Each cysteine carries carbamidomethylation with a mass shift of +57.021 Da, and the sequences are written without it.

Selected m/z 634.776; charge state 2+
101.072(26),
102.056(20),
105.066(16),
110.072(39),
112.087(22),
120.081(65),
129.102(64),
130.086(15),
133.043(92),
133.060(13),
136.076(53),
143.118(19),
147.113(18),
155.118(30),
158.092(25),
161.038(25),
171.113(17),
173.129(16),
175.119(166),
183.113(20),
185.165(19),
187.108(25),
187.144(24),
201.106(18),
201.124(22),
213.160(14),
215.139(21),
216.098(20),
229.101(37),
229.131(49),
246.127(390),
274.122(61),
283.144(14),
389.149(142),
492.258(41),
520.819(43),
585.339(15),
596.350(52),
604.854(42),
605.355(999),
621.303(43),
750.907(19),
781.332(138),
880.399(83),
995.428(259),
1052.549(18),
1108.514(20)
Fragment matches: 175.119 (y(1) +R); 492.258 (y(4) +SVM); 621.303 (y(5) +E); 781.332 (y(6) +C); 880.399 (y(7) +V); 995.428 (y(8) +D); 1108.514 (y(9) +L); 274.122 (b(2) +CL); 389.149 (b(3) +D); 158.092 (y(1)-17); 133.043 (a(1)); 246.127 (a(2)); 187.108 (internal SV); 102.056 (imm(E)); 112.087 (imm(R-17))
Peptide call: CLDVCESVMR
Probability: 99%
Calculated mass: 1267.5359 Da
Bond coverage: 7 of 9
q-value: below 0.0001
Order not fixed by the main ion series: S7-M9

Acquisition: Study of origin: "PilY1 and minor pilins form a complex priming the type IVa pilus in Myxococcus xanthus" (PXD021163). Material from Myxococcus xanthus DK 1622 was analysed. Experimental condition: strain: DK1622 derivative. Enzyme used for proteolysis: trypsin. Instrument = Q Exactive.